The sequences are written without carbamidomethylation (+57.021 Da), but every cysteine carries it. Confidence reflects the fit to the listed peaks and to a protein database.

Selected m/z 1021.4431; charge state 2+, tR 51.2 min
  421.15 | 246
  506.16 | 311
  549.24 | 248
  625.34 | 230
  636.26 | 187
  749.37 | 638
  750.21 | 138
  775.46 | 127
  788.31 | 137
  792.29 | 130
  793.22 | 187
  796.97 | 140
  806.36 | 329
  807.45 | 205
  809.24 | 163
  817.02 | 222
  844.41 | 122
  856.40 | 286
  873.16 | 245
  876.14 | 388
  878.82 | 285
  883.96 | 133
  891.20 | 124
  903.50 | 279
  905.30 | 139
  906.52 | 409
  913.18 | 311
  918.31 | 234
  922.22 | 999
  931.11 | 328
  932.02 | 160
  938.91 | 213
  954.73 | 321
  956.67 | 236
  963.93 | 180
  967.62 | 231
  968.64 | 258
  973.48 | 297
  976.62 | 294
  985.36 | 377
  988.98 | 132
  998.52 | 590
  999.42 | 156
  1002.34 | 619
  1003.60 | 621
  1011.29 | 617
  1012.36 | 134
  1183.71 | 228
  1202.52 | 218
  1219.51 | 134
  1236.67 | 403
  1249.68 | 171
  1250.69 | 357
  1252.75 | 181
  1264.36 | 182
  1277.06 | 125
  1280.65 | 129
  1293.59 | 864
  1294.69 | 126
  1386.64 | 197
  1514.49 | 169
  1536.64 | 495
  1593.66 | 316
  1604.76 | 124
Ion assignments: 506.16 = y5 | 1236.67 = y12 | 1293.59 = y13 | 876.14 = y17²⁺ | 421.15 = b3 | 549.24 = b4 | 636.26 = b5 | 749.37 = b6 | 806.36 = b7 | 903.50 = b8 | 1536.64 = b14 | 1593.66 = b15 | 931.11 = b18²⁺ | 1219.51 = y12-NH3 | 1604.76 = y16-NH3 | 788.31 = b7-H2O | 750.21 = b6 isotope | 807.45 = b7 isotope | 1294.69 = y13 isotope
Putative IDs:
- CMEKSLGPNSCSANGPGLY - 99%
PTMs: only the fixed ones
Bond coverage: 10 of 18
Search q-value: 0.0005
Protein's organism: Homo sapiens
Order not fixed by the main ion series: C1-M2, N9-N14, P16-L18

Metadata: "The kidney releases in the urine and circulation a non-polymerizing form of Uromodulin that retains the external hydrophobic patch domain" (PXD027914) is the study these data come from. Organism(s): Homo sapiens. Sample details: method: Orbitrap Fusion Lumos, chymotrypsin digest, CID. Digestion of the proteins employed chymotrypsin. How were the ions fragmented? By CID. Expect fragment mass errors of up to 0.5 m/z.